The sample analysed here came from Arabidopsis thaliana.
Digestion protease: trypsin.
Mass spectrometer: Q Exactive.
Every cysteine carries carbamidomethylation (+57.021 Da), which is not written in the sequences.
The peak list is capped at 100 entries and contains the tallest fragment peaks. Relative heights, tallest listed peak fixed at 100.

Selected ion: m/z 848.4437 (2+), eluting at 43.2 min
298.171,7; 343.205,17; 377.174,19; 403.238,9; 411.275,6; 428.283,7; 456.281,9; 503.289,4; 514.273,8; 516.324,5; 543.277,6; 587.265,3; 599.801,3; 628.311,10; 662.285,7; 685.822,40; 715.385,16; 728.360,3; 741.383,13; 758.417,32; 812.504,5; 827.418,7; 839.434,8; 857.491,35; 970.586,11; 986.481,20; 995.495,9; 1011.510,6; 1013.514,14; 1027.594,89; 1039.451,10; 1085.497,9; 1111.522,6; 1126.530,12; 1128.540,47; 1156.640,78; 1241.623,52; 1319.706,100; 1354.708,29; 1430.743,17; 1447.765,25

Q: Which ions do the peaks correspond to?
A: y3 = 403.238, y4 = 516.324, y12-H2O 2+ = 715.385, y6-NH3 = 741.383, y6 = 758.417, precursor-H2O 2+ = 839.434, y7 = 857.491, y8 = 970.586, y9 = 1027.594, y10 = 1156.640, y11 = 1319.706, y12-NH3 = 1430.743, y12 = 1447.765

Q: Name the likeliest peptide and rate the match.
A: {"TFQYEGLVNQIIDR": 0.99}

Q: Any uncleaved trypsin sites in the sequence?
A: None.